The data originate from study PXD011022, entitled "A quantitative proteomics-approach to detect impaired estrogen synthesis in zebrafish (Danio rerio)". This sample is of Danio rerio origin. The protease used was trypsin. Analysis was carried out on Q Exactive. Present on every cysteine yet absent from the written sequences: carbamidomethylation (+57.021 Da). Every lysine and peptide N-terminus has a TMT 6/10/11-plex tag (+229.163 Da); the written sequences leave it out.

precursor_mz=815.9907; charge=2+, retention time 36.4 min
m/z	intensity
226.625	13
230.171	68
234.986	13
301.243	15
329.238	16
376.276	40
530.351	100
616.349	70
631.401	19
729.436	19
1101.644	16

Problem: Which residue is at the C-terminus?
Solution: Lysine, written K.

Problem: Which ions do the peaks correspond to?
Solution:
230.171,tag ion
301.243,a1
329.238,b1
376.276,y1
530.351,y3
616.349,b4
631.401,y4
729.436,b5
1101.644,b9

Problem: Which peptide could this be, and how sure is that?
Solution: VTGEITGLTPGK
Reliability: high, 99%
Not ruled out: none

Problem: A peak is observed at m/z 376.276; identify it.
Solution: Ion: y1. m/z: 376.276. Corresponds to the last residue (K), charge 1+.

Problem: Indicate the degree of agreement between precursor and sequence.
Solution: Theoretical m/z 815.9926; mass error -2.4 ppm.